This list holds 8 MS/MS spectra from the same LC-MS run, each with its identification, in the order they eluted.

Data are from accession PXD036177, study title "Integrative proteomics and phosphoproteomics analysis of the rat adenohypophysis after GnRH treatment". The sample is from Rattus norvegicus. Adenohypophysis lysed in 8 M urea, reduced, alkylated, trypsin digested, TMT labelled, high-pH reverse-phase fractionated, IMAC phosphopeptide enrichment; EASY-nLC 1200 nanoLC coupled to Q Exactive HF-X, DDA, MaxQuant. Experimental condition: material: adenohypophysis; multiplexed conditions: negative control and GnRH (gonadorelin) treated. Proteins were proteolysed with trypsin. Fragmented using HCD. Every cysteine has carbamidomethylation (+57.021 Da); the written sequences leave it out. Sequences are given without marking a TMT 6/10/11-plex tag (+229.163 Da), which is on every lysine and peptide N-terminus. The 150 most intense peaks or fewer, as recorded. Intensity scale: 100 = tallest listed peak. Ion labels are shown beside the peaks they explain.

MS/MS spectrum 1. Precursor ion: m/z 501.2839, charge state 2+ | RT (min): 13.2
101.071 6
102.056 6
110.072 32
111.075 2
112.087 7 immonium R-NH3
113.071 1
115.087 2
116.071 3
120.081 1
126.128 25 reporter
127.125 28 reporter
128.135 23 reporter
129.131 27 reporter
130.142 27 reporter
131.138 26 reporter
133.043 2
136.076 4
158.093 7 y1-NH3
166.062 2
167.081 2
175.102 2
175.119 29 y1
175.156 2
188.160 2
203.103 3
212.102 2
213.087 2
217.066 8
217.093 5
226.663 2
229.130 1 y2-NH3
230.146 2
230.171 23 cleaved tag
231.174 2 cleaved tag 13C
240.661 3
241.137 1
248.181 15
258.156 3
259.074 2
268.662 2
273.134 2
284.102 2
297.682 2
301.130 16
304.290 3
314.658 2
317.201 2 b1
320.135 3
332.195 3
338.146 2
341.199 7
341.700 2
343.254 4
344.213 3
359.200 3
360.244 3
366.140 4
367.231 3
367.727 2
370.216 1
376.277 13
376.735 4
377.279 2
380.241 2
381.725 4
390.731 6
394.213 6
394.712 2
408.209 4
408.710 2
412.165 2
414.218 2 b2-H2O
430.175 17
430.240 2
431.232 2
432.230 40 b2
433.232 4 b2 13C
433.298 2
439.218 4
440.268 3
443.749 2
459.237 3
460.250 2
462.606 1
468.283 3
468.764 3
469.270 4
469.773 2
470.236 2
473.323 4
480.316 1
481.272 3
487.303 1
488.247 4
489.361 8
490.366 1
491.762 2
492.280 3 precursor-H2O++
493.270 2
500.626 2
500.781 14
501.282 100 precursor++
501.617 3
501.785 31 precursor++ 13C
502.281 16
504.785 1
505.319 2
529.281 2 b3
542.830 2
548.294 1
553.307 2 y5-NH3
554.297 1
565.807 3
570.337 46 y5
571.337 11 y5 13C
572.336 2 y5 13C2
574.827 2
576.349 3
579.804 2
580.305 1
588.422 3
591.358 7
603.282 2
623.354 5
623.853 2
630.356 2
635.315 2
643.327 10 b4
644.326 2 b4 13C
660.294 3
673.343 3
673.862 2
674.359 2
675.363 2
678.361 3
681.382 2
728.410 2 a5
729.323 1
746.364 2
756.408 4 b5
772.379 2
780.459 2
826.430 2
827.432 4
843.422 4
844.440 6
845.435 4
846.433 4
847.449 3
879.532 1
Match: SDPNLAR
ID confidence: 95%
Chemical formula: C39[13C]4H73N12[15N]O14; Neutral mass: 1000.553 Da

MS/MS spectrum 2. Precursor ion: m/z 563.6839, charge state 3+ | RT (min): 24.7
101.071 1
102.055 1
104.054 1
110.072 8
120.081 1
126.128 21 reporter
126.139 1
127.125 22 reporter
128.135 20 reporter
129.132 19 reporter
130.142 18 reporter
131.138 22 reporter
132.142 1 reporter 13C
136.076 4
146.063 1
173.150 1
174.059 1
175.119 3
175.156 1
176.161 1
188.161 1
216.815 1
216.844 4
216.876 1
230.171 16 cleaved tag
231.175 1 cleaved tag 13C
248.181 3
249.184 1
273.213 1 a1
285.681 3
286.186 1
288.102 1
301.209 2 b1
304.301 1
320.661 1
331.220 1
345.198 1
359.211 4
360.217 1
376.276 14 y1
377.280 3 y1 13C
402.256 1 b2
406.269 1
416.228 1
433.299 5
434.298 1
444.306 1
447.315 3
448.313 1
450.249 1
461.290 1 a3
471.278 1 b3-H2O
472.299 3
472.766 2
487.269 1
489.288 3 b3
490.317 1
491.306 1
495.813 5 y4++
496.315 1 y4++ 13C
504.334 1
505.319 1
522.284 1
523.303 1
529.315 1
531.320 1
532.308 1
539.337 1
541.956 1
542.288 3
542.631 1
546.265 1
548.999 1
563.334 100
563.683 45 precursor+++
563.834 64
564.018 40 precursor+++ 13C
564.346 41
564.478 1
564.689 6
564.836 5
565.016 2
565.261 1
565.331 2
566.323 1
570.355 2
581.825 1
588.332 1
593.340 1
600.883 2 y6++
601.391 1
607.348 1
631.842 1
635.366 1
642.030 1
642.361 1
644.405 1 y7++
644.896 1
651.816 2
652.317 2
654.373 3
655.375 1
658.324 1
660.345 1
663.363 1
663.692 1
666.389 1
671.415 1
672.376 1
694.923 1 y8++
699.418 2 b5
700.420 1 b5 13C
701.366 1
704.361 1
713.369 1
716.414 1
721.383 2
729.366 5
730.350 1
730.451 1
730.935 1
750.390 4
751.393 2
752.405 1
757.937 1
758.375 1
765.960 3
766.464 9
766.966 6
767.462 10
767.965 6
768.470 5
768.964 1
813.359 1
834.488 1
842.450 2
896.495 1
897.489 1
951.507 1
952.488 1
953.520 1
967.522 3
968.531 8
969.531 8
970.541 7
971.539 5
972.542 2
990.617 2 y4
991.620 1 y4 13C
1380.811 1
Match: ATSPLPCKK
ID confidence: 98%
Chemical formula: C67[13C]12H136N15[15N]3O19S; Protein match: Inositol-3-phosphate synthase 1 (Isyna1, Q6AYK3); Location: 522-530; Neutral mass: 1688.030 Da

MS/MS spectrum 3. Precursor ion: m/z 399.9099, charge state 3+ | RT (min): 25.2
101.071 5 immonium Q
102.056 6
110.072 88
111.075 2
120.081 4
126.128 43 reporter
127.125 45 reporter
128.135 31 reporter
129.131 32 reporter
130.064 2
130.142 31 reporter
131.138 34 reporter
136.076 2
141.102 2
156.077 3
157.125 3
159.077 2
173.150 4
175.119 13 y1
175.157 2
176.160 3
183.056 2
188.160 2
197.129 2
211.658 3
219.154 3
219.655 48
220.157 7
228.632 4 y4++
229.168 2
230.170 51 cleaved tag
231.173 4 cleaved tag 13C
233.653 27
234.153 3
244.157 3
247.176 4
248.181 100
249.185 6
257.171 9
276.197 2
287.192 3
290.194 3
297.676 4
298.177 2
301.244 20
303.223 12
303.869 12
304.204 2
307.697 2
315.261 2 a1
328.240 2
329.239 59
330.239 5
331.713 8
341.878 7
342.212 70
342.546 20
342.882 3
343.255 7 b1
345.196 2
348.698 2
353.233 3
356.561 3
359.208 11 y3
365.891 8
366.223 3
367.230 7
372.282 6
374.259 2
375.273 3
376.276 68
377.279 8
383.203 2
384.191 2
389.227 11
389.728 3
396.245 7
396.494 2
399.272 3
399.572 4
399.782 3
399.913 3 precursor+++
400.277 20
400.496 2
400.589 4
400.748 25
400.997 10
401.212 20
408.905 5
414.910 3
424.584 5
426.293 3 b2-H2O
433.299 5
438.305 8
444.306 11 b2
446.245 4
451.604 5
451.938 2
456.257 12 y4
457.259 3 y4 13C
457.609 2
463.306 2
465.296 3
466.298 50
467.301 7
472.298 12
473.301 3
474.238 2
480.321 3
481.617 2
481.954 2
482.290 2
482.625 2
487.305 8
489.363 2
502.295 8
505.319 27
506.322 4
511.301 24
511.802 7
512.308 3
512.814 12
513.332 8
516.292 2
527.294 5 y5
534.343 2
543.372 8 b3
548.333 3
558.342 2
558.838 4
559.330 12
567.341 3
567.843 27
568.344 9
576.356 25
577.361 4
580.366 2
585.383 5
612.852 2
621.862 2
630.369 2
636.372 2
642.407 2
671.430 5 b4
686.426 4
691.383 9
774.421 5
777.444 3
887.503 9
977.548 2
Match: LTVQAPPSR
ID confidence: 90%
Chemical formula: C50[13C]4H93N14[15N]O15; Neutral mass: 1196.708 Da

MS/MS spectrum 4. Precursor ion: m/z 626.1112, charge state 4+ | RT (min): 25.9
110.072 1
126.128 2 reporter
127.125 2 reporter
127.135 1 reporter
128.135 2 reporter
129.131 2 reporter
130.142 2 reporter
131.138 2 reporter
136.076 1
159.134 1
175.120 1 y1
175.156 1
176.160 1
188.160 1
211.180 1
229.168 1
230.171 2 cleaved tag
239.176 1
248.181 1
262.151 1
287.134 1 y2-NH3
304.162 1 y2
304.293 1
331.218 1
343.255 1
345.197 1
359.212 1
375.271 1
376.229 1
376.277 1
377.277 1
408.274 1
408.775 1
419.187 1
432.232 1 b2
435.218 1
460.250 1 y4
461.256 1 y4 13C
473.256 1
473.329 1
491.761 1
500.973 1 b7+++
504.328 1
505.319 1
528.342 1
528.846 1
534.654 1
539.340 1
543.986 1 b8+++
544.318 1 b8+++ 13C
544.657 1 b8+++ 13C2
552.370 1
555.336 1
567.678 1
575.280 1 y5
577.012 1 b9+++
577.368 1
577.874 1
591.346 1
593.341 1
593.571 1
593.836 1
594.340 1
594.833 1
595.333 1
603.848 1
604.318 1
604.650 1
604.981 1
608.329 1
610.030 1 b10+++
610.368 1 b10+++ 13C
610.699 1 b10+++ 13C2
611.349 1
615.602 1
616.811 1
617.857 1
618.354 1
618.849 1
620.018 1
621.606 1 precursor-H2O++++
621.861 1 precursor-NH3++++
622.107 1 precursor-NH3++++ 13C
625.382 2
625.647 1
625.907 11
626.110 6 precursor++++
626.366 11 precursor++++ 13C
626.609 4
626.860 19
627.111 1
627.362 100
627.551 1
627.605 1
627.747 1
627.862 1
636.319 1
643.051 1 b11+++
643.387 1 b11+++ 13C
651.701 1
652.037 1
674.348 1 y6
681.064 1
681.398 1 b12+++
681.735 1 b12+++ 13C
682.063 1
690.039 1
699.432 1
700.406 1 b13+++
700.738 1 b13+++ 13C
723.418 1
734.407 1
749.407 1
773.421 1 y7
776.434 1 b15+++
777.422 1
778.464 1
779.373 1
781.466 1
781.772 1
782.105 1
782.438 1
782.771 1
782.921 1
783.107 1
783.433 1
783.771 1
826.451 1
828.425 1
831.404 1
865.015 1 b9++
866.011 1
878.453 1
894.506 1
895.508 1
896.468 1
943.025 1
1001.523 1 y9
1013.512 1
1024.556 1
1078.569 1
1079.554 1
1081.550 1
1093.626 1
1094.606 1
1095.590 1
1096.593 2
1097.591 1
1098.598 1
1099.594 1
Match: SDKKPQEEVVVDGVER
ID confidence: 99%
Chemical formula: C100[13C]12H188N25[15N]3O35; Protein match: G protein-coupled receptor associated sorting protein 2 (Gprasp2, D4A542); Location: 14-29; Neutral mass: 2500.416 Da

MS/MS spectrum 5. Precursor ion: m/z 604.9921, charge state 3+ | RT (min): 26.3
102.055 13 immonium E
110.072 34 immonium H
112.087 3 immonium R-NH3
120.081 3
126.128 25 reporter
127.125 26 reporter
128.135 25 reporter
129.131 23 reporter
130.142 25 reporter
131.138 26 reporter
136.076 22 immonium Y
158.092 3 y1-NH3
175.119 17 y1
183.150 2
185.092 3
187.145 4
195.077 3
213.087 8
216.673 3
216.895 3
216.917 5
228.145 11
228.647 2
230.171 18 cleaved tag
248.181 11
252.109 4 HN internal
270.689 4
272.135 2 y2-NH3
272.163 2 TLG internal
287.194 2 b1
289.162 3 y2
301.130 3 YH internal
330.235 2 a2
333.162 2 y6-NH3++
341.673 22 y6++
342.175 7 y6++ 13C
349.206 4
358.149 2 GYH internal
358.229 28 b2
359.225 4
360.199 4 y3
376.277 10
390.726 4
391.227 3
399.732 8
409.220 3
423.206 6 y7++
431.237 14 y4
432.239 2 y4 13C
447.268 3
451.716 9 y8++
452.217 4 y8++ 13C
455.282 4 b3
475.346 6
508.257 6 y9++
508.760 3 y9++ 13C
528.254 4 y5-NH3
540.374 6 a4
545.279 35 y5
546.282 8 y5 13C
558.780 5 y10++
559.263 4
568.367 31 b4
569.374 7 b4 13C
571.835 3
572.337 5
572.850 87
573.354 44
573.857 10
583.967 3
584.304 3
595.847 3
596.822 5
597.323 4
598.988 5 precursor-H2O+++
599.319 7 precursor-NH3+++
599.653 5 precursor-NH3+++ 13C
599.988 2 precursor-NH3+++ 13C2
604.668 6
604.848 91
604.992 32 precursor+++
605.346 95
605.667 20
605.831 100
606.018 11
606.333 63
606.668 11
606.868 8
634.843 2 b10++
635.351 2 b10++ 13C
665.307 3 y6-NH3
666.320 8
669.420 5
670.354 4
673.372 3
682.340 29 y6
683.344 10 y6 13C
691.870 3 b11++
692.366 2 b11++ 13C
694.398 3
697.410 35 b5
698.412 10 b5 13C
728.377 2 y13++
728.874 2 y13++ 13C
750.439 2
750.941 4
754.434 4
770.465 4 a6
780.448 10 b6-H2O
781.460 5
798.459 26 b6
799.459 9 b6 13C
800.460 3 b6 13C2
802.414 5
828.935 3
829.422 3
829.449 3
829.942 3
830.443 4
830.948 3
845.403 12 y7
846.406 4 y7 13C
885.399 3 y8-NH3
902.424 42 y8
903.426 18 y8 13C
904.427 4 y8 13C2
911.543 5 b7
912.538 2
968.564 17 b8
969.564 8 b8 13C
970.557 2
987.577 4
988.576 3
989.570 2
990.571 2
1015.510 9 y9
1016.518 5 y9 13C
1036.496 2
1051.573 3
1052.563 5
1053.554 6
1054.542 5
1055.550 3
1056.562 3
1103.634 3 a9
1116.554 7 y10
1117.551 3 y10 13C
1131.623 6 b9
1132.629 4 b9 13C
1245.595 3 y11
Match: GAPIETLGYHNAANR
ID confidence: 99%
Chemical formula: C76[13C]4H126N23[15N]O24; Neutral mass: 1811.954 Da

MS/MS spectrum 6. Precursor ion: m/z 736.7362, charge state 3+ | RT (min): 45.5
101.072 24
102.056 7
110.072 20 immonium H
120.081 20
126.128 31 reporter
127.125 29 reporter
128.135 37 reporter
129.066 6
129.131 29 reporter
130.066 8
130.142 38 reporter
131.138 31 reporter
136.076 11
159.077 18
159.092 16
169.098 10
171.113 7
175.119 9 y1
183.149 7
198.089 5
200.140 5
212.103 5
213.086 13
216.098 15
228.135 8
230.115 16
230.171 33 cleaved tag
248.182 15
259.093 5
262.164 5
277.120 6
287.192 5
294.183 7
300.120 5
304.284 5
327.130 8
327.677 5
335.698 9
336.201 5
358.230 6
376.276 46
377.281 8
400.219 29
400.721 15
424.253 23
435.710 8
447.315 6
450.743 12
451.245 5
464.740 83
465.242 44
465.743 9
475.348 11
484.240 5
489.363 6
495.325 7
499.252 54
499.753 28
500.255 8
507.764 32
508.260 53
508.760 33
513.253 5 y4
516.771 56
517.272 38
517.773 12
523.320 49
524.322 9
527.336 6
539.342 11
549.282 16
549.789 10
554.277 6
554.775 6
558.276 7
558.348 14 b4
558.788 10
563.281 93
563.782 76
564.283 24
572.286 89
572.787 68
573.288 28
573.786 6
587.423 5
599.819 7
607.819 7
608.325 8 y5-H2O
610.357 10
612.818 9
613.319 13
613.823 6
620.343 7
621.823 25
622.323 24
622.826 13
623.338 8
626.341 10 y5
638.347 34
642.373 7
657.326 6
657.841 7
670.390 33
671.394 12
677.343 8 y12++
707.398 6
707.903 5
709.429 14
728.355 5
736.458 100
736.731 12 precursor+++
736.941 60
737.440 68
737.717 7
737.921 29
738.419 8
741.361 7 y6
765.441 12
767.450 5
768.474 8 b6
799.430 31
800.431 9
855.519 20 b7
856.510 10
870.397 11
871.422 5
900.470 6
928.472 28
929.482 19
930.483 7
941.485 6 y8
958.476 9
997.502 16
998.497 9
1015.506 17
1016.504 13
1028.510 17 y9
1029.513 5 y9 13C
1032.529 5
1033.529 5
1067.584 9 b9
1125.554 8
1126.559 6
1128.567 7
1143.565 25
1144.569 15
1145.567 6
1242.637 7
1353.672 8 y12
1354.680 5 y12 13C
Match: ALSGPLSPDISSLDLSHNR
ID confidence: 90%
Chemical formula: C92[13C]4H159N26[15N]O32; Protein match: Leucine-rich repeats and immunoglobulin-like domains protein 2 (Lrig2, D3ZQV2); Location: 67-85; Neutral mass: 2207.187 Da

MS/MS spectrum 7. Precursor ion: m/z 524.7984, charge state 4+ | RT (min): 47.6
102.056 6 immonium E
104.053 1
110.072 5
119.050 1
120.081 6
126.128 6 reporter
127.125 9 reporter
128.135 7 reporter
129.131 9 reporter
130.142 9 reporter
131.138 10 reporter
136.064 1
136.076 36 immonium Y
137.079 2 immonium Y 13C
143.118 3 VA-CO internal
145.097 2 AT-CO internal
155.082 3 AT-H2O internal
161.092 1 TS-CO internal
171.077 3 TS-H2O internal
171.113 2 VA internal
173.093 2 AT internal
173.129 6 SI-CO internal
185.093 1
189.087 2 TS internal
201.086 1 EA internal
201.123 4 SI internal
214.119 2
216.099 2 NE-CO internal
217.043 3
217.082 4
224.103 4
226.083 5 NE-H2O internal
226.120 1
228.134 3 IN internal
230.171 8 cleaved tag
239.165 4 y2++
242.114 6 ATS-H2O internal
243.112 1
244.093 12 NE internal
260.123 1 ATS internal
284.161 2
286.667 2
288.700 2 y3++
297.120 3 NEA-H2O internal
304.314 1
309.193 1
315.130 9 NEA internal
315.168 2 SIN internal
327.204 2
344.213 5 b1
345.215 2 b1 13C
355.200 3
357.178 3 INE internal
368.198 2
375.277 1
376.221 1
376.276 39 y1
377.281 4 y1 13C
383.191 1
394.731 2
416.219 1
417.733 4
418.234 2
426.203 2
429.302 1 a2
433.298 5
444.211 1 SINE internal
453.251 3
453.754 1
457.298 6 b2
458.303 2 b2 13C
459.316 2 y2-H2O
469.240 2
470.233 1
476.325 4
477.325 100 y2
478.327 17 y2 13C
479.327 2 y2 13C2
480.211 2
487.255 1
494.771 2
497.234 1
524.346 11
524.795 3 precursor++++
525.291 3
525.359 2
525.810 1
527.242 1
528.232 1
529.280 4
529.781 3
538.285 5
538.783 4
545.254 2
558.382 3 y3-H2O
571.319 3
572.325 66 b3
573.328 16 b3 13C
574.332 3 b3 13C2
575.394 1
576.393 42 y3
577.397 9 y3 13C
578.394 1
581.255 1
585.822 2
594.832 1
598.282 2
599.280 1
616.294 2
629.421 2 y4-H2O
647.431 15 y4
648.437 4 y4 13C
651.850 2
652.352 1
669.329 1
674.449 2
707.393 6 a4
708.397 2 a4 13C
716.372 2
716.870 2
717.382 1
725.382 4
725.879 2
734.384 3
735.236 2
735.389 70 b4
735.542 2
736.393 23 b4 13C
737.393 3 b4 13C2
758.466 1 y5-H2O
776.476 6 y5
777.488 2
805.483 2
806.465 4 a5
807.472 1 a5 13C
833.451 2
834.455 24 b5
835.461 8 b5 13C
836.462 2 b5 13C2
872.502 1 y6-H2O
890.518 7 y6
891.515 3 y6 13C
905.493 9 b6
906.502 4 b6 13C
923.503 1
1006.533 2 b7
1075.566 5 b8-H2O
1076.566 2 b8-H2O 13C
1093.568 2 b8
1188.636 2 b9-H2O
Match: NLDYVATSINEAVTK
ID confidence: 99%
Chemical formula: C87[13C]8H156N20[15N]2O30; Protein match: Aspartate aminotransferase, cytoplasmic (Got1, P13221); Location: 397-411; Neutral mass: 2095.164 Da

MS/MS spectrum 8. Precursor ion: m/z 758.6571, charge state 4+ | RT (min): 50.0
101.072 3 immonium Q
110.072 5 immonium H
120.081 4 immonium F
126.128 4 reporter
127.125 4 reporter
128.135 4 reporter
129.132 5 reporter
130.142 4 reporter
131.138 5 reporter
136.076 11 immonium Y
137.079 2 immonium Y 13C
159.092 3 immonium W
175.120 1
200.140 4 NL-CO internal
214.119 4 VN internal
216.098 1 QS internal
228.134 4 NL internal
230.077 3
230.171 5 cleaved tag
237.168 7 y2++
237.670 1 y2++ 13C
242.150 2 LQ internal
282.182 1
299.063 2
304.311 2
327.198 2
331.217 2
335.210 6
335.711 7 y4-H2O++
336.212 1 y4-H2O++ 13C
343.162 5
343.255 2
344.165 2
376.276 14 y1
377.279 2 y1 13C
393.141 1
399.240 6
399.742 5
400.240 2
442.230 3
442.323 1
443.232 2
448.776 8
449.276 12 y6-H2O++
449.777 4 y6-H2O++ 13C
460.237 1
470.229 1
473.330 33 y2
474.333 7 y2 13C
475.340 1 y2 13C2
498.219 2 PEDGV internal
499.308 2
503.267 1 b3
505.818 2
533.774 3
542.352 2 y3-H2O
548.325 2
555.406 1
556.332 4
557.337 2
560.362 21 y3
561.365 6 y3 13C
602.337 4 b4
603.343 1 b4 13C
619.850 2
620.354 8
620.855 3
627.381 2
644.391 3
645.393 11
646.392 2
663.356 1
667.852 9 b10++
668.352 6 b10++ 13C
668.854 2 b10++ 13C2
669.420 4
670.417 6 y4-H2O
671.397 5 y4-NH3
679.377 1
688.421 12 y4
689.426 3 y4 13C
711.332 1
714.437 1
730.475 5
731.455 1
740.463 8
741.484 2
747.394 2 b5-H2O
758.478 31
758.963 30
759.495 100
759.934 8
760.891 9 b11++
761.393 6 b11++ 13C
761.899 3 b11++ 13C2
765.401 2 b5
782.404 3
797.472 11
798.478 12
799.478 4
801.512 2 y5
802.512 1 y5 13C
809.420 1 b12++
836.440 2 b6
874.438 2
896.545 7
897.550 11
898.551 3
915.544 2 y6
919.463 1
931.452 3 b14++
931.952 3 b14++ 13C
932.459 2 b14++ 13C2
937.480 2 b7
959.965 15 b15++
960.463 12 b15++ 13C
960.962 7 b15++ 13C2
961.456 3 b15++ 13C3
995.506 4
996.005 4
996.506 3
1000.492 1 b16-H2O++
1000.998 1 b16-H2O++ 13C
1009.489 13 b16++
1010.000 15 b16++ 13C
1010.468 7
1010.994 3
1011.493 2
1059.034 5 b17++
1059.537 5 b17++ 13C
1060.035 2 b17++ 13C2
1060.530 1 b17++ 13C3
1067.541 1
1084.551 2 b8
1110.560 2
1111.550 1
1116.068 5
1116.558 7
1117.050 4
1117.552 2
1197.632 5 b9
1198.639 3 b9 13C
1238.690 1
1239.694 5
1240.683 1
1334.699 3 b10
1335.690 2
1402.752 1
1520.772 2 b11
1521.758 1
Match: DSAVYATFLHWPEDGVVNLQSPK
ID confidence: 99%
Chemical formula: C134[13C]8H213N31[15N]2O40; Neutral mass: 3030.599 Da